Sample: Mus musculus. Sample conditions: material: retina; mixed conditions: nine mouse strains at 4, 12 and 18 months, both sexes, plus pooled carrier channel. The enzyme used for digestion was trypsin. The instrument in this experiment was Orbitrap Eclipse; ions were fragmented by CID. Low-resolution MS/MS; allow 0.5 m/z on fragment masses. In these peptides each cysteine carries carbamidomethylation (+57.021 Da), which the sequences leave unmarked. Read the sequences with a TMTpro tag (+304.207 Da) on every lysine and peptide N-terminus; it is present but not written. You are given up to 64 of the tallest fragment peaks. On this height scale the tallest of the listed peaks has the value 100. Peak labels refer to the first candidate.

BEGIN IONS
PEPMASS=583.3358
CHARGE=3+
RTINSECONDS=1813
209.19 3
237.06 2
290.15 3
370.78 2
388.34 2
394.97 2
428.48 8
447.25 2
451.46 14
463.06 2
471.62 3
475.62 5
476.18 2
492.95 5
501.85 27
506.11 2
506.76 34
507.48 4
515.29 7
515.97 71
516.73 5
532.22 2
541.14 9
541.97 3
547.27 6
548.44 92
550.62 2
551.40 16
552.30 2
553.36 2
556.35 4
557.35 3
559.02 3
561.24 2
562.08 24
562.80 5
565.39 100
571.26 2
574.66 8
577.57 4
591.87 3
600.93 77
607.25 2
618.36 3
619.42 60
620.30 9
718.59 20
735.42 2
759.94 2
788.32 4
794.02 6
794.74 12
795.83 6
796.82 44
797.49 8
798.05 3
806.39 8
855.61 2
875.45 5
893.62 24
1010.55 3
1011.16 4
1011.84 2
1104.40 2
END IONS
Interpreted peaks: y1 +K (451.46), y2 +P (548.44), y3 +A (619.42), y4 +V (718.59), y5 +H (855.61), y5++ (428.48), b3 +SSQ (607.25), b4 +Q (735.42), b5 +A (806.39), b6 +S (893.62), b7++ +H (515.97), b8++ +V (565.39), b9++ +A (600.93), parent-H2O+++ (577.57), y3 isotope (620.30)
Leading candidate: SSQQASHVAPK (99%)
Modifications: only the fixed ones | Chemical formula: C63[13C]14H128N18[15N]4O23 | Matched intensity: 61% | Backbone bonds with an ion: 8 of 10 | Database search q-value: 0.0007 | From protein: Ceruloplasmin (Cp, G3X8Q5) | Observed mass: 1746.986 Da